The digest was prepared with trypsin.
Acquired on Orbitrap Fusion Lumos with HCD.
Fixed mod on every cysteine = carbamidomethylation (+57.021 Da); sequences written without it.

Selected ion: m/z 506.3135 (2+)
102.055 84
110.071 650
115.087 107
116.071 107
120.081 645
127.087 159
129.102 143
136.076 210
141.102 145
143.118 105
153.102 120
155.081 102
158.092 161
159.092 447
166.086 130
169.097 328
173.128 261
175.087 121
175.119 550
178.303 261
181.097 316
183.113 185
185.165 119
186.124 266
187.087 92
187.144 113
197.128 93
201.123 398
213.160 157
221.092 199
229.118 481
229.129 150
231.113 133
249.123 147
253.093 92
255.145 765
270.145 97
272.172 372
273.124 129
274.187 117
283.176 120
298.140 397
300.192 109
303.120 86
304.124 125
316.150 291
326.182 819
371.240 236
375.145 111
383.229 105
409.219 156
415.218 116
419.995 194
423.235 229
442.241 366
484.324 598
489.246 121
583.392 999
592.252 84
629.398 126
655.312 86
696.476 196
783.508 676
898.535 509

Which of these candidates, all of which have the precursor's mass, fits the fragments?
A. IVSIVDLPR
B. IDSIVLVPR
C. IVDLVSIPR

Option B, IDSIVLVPR. b and y ions that find a matching peak: 5 for A, 10 for B and 4 for C.

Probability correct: 0.99
Interpreted peaks: 158.092: y1-NH3, 175.119: y1, 185.165: int. IV-CO, 197.128: int. VP, 201.123: a2, 213.160: int. IV, 229.118: b2, 255.145: y2-NH3, 272.172: y2, 298.140: b3-H2O, 300.192: int. SIV, 316.150: b3, 371.240: y3, 415.218: int. DSIV, 484.324: y4, 583.392: y5, 696.476: y6, 783.508: y7, 898.535: y8